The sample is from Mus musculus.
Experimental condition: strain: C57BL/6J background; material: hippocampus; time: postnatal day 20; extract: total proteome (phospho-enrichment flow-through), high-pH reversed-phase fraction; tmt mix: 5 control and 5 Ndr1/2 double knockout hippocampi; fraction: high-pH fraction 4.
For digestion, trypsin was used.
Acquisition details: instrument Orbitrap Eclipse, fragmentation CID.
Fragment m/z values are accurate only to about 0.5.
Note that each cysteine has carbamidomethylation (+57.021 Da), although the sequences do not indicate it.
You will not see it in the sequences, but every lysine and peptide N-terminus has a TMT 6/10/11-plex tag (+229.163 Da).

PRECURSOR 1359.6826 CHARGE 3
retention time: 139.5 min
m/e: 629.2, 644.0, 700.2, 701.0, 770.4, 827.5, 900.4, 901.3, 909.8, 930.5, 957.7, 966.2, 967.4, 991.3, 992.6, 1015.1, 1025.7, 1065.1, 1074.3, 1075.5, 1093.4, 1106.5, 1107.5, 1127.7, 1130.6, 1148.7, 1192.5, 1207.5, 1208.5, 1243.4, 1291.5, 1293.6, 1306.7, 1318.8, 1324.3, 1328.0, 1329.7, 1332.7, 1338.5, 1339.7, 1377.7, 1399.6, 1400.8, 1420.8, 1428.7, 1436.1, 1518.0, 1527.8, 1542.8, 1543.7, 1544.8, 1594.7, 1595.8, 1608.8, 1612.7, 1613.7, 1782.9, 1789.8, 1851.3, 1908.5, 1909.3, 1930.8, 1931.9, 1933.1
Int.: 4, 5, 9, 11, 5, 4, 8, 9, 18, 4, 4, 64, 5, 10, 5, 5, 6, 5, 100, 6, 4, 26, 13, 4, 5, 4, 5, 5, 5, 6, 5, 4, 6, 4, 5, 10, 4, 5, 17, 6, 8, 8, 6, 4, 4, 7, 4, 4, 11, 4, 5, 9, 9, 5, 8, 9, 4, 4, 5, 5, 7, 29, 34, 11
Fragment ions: 991.3: y9 | 1106.5: y10 +D | 1207.5: y11 +T | 1306.7: y12 +V | 1074.3: y20 2+ | 1130.6: y21 2+ +L | 1399.6: b9 | 700.2: b9 2+ | 909.8: b13 2+ | 1930.8: b14 +L | 966.2: b14 2+ | 1908.5: b32 2+ | 900.4: b13-H2O 2+ | 1377.7: y13 or b22-NH3 2+ | 1107.5: y10 isotope | 1208.5: y11 isotope | 1400.8: b9 isotope | 1931.9: b14 isotope
Rank 1: KPAGISNCLPSSFLPPPESFDAVTDSGIEEVDSR (90%)
Modified residues: only the fixed ones
Formula: C173[13C]8H284N42[15N]2O60S
Matched intensity: 57%
Cleavages seen: 8 of 33
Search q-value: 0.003
Protein: SH3 and multiple ankyrin repeat domains protein 2 (Shank2, Q80Z38)
Protein positions: 1089-1122
Organism: Mus musculus
Residues whose order the peaks leave open: K1-L9, P10-F13, P15-A22, S26-D32, S33-R34